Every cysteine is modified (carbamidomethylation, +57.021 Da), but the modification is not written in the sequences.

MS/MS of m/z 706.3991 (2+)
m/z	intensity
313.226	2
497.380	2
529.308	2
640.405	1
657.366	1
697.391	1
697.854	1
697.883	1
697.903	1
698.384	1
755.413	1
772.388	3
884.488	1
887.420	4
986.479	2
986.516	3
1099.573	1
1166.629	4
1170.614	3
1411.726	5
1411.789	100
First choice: KLAIVDDQPGVTR, probability 99%
PTMs: none
Calculated monoisotopic mass: 1410.7831 Da
Precursor error: +0.4 ppm
Protein match: GTPase Der (der, A0A0H3CA55)
Protein's organism: Caulobacter vibrioides
Order not shown by the fragments: K1-L2, P9-R13
Annotated peaks: 313.226 b3, 529.308 y5, 640.405 b6, 657.366 y6, 697.391 parent-H2O++, 697.883 parent-NH3++, 698.384 parent-NH3++ isotope, 772.388 y7, 887.420 y8, 986.479 y9, 1099.573 y10, 1170.614 y11, 1411.789 parent

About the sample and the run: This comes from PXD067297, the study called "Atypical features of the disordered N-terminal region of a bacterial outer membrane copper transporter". Biological source: Caulobacter vibrioides NA1000. Sample details: strain: NA1000; medium: PYE. Proteolytic enzyme: trypsin. The measurements were made on timsTOF Pro.